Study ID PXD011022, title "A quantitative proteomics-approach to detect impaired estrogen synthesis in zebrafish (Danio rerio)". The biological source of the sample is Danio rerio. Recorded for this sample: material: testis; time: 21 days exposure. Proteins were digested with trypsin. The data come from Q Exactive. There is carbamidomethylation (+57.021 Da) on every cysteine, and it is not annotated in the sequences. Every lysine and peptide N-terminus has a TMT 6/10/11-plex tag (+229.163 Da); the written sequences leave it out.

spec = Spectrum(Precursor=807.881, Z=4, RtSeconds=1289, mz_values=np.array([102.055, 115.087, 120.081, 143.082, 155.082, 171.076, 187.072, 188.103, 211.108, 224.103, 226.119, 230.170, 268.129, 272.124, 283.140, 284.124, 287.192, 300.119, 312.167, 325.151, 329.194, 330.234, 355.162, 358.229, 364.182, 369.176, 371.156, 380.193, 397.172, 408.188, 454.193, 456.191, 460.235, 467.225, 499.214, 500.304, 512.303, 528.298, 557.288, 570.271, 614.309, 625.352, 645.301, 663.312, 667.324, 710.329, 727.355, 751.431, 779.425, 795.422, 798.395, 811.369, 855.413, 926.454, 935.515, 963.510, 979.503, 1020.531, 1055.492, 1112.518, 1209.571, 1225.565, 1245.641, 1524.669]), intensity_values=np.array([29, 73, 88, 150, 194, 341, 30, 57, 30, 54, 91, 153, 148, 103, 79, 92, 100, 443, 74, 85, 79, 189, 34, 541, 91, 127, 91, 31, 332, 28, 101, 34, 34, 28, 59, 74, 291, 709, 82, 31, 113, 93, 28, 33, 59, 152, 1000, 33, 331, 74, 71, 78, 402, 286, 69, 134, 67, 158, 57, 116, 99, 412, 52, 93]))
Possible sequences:
1) GAP(+15.99)GPPGPSGPQGFTGPP(+15.99)GEP(+15.99)GEAGAP(+15.99)GPMGPR 70%
Measured neutral mass: 3227.495 Da
Labelled peaks:
- 102.06: imm(E)
- 120.08: imm(F)
- 143.08: int P(+15.99)G-CO
- 155.08: int GP
- 171.08: int P(+15.99)G
- 187.07: int GE
- 211.11: int PP(+15.99)
- 226.12: int PQ
- 230.17: whole tag
- 268.13: int P(+15.99)GP
- 283.14: int GPQ
- 287.19: b1
- 300.12: int P(+15.99)GE
- 312.17: y3-NH3
- 325.15: int GPP(+15.99)G
- 329.19: y3
- 330.23: a2
- 358.23: b2
- 364.18: y7^2+
- 369.18: int TGPP(+15.99)
- 371.16: int P(+15.99)GEA
- 397.17: int PP(+15.99)GE
- 456.19: int P(+15.99)GPMG
- 460.24: y4
- 467.23: int PSGPQ
- 499.21: int P(+15.99)GEAGA
- 500.30: a4
- 528.30: b4
- 557.29: y5
- 614.31: y6
- 625.35: b5
- 710.33: y7-NH3
- 727.36: y7
- 751.43: a7
- 779.43: b7
- 798.40: y8
- 811.37: y17^2+
- 855.41: y9
- 926.45: y10
- 935.52: a9
- 963.51: b9
- 1020.53: b10
- 1055.49: y11
- 1112.52: y12
- 1225.57: y13
- 1245.64: b12
- 1524.67: y16